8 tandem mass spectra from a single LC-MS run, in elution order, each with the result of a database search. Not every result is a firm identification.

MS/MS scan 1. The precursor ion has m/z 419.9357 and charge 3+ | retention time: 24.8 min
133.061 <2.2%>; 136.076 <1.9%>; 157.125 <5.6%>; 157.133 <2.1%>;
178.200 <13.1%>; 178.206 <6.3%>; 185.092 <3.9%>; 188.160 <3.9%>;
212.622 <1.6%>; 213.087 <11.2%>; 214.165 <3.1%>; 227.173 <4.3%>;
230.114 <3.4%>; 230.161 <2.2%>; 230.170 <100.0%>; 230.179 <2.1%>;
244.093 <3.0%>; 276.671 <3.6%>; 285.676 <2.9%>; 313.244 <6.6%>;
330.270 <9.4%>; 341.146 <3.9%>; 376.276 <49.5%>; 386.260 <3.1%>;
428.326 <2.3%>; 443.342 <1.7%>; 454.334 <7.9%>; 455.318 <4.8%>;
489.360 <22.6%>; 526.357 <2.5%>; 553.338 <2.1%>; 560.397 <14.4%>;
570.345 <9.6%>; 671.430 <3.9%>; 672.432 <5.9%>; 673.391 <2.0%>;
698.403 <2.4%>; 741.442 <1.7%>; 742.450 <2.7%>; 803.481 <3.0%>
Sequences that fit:
- K[+229.1629]PDQAIK[+229.1629] - 80%
Fragment assignments: 230.170 = cleaved tag, 276.671 = b3-H2O++, 285.676 = b3++, 330.270 = a1+, 341.146 = int(PDQ), 376.276 = y1+, 455.318 = b2+, 489.360 = y2+, 560.397 = y3+, 570.345 = b3+, 671.430 = y4-NH3+, 698.403 = b4+, 803.481 = y5+

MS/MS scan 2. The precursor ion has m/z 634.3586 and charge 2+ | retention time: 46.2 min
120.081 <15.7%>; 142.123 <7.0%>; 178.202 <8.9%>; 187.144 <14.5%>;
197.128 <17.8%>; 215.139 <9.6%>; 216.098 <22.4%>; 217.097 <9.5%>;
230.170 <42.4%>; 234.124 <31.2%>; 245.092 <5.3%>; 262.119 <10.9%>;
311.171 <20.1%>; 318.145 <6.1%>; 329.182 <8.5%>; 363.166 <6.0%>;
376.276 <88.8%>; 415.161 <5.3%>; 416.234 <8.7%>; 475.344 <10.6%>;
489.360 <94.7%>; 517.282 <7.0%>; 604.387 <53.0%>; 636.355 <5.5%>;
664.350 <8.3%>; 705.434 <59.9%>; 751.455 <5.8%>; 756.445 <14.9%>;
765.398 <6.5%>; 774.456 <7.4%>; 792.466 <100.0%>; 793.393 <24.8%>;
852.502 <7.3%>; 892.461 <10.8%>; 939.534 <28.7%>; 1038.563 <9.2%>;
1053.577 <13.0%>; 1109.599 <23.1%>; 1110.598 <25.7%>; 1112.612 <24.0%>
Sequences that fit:
- ITNFSTDIK[+229.1629] - 99%
Fragment assignments: 120.081 = immonium F, 187.144 = a2+, 197.128 = b2-H2O+, 215.139 = b2+, 216.098 = int(TN), 230.170 = cleaved tag, 234.124 = int(NF-CO), 262.119 = int(NF), 311.171 = b3-H2O+, 329.182 = b3+, 363.166 = int(TNF), 376.276 = y1+, 489.360 = y2+, 604.387 = y3+, 705.434 = y4+, 774.456 = y5-H2O+, 792.466 = y5+, 939.534 = y6+, 1053.577 = y7+

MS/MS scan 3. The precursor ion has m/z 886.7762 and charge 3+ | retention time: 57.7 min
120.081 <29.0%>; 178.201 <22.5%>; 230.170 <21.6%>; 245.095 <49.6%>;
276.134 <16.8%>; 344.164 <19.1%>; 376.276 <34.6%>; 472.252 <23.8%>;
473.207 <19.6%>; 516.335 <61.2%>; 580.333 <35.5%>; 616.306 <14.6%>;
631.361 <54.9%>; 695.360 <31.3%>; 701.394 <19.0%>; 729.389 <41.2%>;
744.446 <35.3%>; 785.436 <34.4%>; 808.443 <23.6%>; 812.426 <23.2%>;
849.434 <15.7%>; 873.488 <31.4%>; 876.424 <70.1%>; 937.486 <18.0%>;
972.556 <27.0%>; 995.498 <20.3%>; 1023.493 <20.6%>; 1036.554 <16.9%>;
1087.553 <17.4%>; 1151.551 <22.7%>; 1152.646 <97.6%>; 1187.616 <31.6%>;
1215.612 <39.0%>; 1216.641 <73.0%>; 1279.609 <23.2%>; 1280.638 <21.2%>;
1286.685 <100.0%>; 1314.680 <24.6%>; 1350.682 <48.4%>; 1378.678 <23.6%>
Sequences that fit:
- [+229.1629]-FVVSSSRQGQGSGQM[+15.9949]LWEC[+57.0215]LR with an M+1 precursor - 55%
Fragment assignments: 120.081 = immonium F, 230.170 = cleaved tag, 580.333 = b9-H2O++, 876.424 = y6+, 1023.493 = y7+, 1151.551 = y8+

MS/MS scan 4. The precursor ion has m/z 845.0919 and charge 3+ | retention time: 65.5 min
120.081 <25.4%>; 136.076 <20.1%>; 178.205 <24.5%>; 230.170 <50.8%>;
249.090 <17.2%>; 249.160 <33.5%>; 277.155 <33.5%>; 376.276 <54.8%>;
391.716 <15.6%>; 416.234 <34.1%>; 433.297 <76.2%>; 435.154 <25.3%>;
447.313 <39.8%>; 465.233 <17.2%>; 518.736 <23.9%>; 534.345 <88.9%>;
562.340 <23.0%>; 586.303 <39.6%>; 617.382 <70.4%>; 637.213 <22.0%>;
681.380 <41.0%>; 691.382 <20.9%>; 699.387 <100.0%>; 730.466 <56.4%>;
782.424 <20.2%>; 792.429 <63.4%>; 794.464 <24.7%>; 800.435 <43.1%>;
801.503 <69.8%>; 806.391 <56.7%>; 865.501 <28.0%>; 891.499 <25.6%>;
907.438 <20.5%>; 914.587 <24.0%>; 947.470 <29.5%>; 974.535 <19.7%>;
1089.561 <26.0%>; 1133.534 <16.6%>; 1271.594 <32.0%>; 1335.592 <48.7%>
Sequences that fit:
- [+229.1629]-ADC[+57.0215]TITM[+31.9898]ADSDLLALM[+15.9949]TGK[+229.1629] - 40%
Fragment assignments: 230.170 = cleaved tag, 376.276 = y1+, 416.234 = b2+, 433.297 = y2+, 534.345 = y3+, 617.382 = y4-CH4SO+, 681.380 = y4+, 730.466 = y5-CH4SO+, 794.464 = y5+, 801.503 = y6-CH4SO+, 865.501 = y6+, 914.587 = y7-CH4SO+

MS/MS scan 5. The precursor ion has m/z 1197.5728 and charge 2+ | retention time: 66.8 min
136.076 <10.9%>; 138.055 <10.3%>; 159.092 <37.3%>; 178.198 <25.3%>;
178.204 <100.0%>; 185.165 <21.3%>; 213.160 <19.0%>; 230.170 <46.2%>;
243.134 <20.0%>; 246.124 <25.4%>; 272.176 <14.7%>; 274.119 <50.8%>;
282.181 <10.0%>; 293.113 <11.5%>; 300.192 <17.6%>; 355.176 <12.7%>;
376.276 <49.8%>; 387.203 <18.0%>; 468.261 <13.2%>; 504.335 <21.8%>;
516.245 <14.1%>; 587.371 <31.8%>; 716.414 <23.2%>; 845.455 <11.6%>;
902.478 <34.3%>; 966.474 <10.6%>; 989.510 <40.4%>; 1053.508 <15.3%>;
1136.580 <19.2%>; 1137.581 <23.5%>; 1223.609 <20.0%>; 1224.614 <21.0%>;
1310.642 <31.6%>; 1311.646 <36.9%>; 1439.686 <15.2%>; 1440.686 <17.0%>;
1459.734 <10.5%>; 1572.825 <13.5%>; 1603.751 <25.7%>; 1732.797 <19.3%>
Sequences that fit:
- IVSWLEYESSFSGEEM[+15.9949]QK[+229.1629] - 90%
Fragment assignments: 136.076 = immonium Y, 159.092 = immonium W, 185.165 = a2+, 213.160 = b2+, 230.170 = cleaved tag, 282.181 = b3-H2O+, 300.192 = b3+, 376.276 = y1+, 387.203 = int(SWL), 468.261 = b4-H2O+, 504.335 = y2+, 516.245 = int(SWLE), 587.371 = y3-CH4SO+, 716.414 = y4-CH4SO+, 845.455 = y5-CH4SO+, 902.478 = y6-CH4SO+, 966.474 = y6+, 989.510 = y7-CH4SO+, 1053.508 = y7+, 1136.580 = y8-CH4SO+, 1137.581 = y8-CH4SO+ isotope, 1223.609 = y9-CH4SO+, 1224.614 = y9-CH4SO+ isotope, 1310.642 = y10-CH4SO+, 1311.646 = y10-CH4SO+ isotope, 1439.686 = y11-CH4SO+, 1440.686 = y11-CH4SO+ isotope

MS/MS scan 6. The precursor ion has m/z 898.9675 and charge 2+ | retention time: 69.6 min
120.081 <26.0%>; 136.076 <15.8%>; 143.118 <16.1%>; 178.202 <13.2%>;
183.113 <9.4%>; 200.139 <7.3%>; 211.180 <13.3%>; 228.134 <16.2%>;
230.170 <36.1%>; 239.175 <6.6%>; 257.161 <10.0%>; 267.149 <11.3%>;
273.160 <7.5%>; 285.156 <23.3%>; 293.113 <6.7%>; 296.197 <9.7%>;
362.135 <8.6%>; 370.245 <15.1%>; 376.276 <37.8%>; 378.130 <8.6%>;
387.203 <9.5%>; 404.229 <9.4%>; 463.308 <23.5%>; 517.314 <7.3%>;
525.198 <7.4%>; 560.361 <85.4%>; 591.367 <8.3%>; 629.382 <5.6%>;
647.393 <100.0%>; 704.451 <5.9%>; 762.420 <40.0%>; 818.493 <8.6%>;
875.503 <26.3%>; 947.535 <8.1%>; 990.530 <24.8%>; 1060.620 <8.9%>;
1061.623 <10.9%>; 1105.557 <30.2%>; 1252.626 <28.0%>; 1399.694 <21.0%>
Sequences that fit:
- GIGGIFFDDLDSPSK[+229.1629] - 99%
Fragment assignments: 120.081 = immonium F, 143.118 = a2+, 200.139 = a3+, 228.134 = b3+, 230.170 = cleaved tag, 257.161 = a4+, 285.156 = b4+, 376.276 = y1+, 378.130 = int(FDD), 463.308 = y2+, 525.198 = int(FFDD), 560.361 = y3+, 629.382 = y4-H2O+, 647.393 = y4+, 762.420 = y5+, 875.503 = y6+, 990.530 = y7+, 1105.557 = y8+, 1252.626 = y9+, 1399.694 = y10+

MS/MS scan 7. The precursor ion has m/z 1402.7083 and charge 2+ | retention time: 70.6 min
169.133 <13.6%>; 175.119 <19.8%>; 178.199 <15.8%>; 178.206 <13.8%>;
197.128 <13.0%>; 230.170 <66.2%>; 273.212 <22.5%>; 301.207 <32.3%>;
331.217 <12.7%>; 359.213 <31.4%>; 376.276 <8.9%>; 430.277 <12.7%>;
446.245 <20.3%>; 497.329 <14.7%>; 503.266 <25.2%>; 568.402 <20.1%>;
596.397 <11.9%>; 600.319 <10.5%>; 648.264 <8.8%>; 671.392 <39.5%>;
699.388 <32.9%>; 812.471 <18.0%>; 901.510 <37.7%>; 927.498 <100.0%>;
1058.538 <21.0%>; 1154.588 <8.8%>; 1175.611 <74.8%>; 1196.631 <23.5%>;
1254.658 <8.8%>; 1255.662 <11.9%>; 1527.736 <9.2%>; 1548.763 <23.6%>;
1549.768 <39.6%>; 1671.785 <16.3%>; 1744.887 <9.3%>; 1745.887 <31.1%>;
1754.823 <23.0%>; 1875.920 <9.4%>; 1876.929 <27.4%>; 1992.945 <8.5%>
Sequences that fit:
- [+229.1629]-ESGPVLDMPVPSSFN[+0.9840]DITQEAALR with an M+1 precursor - 55%
- [+229.1629]-ESGPVLDMPVPSSFNDITQEAALR with an M+2 precursor - 35%
Either deamidation, or the instrument picked a heavier isotope.
Fragment assignments (first sequence): 169.133 = int(PV-CO), 175.119 = y1+, 197.128 = int(PV), 230.170 = cleaved tag, 331.217 = a1+, 359.213 = b1+, 430.277 = y4+, 446.245 = b2+, 503.266 = b3+, 600.319 = b4+, 671.392 = a5+, 699.388 = b5+, 812.471 = b6+, 901.510 = y8+, 927.498 = b7+, 1058.538 = b8+, 1254.658 = b10+, 1255.662 = b10+ isotope

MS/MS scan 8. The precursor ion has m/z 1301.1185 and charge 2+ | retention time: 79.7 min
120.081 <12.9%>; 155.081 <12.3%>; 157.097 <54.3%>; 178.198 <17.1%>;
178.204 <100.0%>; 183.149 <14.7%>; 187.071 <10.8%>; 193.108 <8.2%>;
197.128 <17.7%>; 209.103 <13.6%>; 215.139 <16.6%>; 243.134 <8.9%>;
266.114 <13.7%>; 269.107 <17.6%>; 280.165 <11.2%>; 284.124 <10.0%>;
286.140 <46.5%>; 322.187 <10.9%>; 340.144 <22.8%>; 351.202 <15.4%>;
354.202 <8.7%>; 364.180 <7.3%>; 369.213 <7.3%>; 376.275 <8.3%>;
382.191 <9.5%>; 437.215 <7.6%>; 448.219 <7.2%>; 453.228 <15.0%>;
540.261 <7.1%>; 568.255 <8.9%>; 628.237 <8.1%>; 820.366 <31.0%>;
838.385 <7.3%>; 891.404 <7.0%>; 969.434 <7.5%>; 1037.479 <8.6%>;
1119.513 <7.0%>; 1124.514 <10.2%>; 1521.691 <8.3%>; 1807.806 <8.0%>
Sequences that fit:
- GVEIEGPLSAQTNWDIAHMISGFE - 90%
Fragment assignments: 120.081 = immonium F, 157.097 = b2+, 266.114 = int(EGP-H2O), 284.124 = int(EGP), 286.140 = b3+, 322.187 = int(IAH), 340.144 = int(AHM), 369.213 = int(PLSA), 382.191 = int(HMI), 437.215 = int(DIAH), 453.228 = int(IAHM), 820.366 = y7+, 891.404 = y8+, 1037.479 = y19++, 1119.513 = y10+

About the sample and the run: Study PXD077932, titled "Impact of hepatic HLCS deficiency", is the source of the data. The sample material stems from Mus musculus. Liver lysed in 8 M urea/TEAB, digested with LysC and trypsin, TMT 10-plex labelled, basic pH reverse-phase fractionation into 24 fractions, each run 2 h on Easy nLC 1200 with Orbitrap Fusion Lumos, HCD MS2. Protease: trypsin. Setup: Orbitrap Fusion Lumos, HCD.